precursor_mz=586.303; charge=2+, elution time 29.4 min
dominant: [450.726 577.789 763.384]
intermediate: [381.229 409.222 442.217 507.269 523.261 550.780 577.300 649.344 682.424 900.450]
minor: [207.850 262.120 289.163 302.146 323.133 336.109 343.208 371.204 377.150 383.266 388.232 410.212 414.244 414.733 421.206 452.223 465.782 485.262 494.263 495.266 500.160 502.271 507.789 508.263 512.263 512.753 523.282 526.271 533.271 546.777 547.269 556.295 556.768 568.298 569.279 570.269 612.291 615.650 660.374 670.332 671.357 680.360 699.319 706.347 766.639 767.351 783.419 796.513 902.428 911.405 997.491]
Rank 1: ASIHNFNVNR
Est. probability: 0.99
Calculated mass: 1170.5894 Da
From protein: MGC140461 protein (MGC140461, A4IF76)
Stretches of unproven order: none
What each peak is:
262.12 → internal NF
289.16 → y2
371.20 → y3-NH3
388.23 → y3
409.22 → b4
442.22 → b8^2
450.73 → y7^2
452.22 → internal SIHN
495.27 → a5
502.27 → y4
507.27 → y8^2
512.26 → internal IHNF
523.26 → b5
550.78 → y9^2
577.30 → p-H2O^2
577.79 → p-NH3^2
649.34 → y5
670.33 → b6
763.38 → y6
767.35 → b7-NH3
900.45 → y7
997.49 → b9

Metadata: Sample origin: Bos taurus. Experimental condition: material: feces; setting: rewilded free-ranging herd, forest and coastal foraging; extract: microbial cell protein, in-gel tryptic digest. Proteins were digested with trypsin. Acquired on timsTOF Pro.